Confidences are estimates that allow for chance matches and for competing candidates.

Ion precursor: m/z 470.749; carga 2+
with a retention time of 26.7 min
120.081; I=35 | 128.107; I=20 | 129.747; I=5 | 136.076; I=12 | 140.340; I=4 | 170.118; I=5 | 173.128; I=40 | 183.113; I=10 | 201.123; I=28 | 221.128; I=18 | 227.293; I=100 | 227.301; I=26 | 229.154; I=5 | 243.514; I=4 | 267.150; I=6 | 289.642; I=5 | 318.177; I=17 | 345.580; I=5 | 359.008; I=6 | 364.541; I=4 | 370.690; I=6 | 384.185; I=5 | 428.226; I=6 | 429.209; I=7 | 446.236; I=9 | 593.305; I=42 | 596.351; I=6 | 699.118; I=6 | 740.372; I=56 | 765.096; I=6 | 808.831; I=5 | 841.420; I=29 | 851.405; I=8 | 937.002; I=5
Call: VTFFQNGK
ID confidence: very high, 99%
Formula: C44H65N11O12; Calculated mass: 939.4814 Da; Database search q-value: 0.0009
Matched peaks: 318.177 is y3, 446.236 is y4, 593.305 is y5, 740.372 is y6, 370.690 is y6 2+, 841.420 is y7, 201.123 is b2, 428.226 is y4-H2O, 429.209 is y4-NH3, 183.113 is b2-H2O, 173.128 is a2, 120.081 is immonium F

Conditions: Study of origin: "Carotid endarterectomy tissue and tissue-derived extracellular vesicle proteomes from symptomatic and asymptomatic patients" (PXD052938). The sample was sourced from Homo sapiens. Carotid endarterectomy specimens from symptomatic and asymptomatic patients were dissected into the maximally diseased plaque zone and adjacent marginal zones. Extracellular vesicles were isolated from each region and profiled by label-free proteomics alongside a subset of intact tissues. The aim is to see how the plaque vesicle proteome differs by symptom status and tissue region. The peptides result from digestion with trypsin. Recorded with HCD fragmentation (instrument: Orbitrap Exploris 480).